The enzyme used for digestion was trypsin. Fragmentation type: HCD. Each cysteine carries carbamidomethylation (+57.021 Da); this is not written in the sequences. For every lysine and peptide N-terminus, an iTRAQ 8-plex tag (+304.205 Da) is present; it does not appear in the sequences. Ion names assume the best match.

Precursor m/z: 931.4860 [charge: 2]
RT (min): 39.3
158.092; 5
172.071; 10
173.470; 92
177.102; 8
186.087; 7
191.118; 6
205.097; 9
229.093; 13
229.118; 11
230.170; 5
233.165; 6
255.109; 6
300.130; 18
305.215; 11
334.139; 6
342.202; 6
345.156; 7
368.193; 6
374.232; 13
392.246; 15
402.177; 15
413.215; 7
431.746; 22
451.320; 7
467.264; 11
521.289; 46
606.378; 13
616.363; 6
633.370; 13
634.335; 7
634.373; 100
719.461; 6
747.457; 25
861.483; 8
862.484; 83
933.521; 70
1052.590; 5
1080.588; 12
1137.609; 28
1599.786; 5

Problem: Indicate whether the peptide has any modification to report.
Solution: No.

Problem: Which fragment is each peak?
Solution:
392.246 → b1 +S
521.289 → b2 +E
634.373 → b3 +L
747.457 → b4 +I
862.484 → b5 +D
933.521 → b6 +A
1080.588 → b7 +F
1137.609 → b8 +G
334.139 → y3-NH3
616.363 → b3-H2O
606.378 → a3
719.461 → a4
1052.590 → a7
158.092 → internal NA-CO
172.071 → internal GN
177.102 → internal FG-CO
186.087 → internal NA
205.097 → internal FG
229.093 → internal GGN
229.118 → internal ID
300.130 → internal GGNA
342.202 → internal LID
305.215 → whole tag

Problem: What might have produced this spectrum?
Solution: SELIDAFGFLGGNAF
Confidence in the match: secure